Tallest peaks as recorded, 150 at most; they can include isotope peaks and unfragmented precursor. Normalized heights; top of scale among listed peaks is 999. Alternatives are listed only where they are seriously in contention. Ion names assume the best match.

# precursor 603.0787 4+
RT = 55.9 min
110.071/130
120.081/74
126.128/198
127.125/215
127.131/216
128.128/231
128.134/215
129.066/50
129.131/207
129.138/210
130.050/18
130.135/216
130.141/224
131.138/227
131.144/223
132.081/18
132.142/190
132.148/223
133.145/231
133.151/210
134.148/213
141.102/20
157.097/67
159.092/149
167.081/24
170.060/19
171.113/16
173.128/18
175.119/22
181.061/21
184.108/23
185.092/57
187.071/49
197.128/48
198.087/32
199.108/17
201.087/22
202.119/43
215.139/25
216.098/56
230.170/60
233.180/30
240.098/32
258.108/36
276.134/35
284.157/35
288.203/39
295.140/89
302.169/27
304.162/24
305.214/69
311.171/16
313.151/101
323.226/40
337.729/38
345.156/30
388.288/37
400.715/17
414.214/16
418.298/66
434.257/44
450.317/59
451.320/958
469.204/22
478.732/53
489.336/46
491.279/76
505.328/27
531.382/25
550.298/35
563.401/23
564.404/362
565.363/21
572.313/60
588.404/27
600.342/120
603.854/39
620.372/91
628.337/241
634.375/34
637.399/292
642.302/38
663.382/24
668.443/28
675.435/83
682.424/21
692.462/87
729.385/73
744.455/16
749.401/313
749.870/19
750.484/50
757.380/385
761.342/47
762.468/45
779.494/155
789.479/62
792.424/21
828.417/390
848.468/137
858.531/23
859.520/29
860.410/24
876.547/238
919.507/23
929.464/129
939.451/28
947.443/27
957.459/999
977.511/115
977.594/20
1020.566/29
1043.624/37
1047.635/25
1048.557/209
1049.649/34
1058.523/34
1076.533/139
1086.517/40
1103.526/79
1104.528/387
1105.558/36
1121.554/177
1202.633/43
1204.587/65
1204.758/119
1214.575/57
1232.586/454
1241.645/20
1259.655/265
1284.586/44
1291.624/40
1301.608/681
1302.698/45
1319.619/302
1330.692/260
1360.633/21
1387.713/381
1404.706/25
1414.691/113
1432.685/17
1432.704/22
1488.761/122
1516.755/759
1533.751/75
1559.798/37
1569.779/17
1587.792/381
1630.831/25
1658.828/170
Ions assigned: 451.32 is y(1), 564.40 is y(2), 692.46 is y(3), 779.49 is y(4), 876.55 is y(5), 977.59 is y(6), 434.26 is b(1), 491.28 is b(2), 628.34 is b(3), 757.38 is b(4), 828.42 is b(5), 957.46 is b(6), 1104.53 is b(7), 1232.59 is b(8), 1319.62 is b(9), 1432.70 is b(10), 1533.75 is b(11), 675.44 is y(3)-NH3, 762.47 is y(4)-NH3, 858.53 is y(5)-H2O, 859.52 is y(5)-NH3, 939.45 is b(6)-H2O, 1086.52 is b(7)-H2O, 1214.58 is b(8)-H2O, 1301.61 is b(9)-H2O, 1414.69 is b(10)-H2O, 600.34 is a(3), 729.39 is a(4), 929.46 is a(6), 1076.53 is a(7), 1204.59 is a(8), 1291.62 is a(9), 1404.71 is a(10), 157.10 is PS-CO internal, 167.08 is PS-H2O internal, 171.11 is TP-CO internal, 185.09 is PS internal, 197.13 is LT-H2O internal, 198.09 is QS-H2O internal, 199.11 is TP internal, 201.09 is EA internal, 215.14 is LT internal, 216.10 is QS internal, 276.13 is FQ internal, 295.14 is PSQ-H2O internal, 302.17 is SLT internal, 313.15 is PSQ internal, 110.07 is imm(H), 120.08 is imm(F), 305.21 is cleaved tag, 126.13 is reporter, 127.13 is reporter, 127.13 is reporter, 128.13 is reporter, 128.13 is reporter, 129.13 is reporter, 129.14 is reporter, 130.14 is reporter, 130.14 is reporter, 131.14 is reporter, 131.14 is reporter, 132.14 is reporter, 132.15 is reporter, 133.15 is reporter, 133.15 is reporter, 134.15 is reporter
Peptide: [TMTpro]-EGHEAEFQSLTPSQIK[TMTpro] (firm, 99%)
Elemental formula: C94[13C]14H171N23[15N]4O34; Cleavages seen: 15 of 15; Protein's organism: Rattus norvegicus; Measured neutral mass: 2408.286 Da; Order not shown by the fragments: none

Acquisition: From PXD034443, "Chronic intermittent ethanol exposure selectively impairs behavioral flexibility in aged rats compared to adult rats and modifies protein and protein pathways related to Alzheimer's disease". The sample is from Rattus norvegicus. Sample details: material: hippocampus; time: young adult (8 weeks old at start); tmt mix: ethanol gavage and water gavage rats; fraction: 19. Digestion enzyme: trypsin. The instrument in this experiment was Q Exactive HF.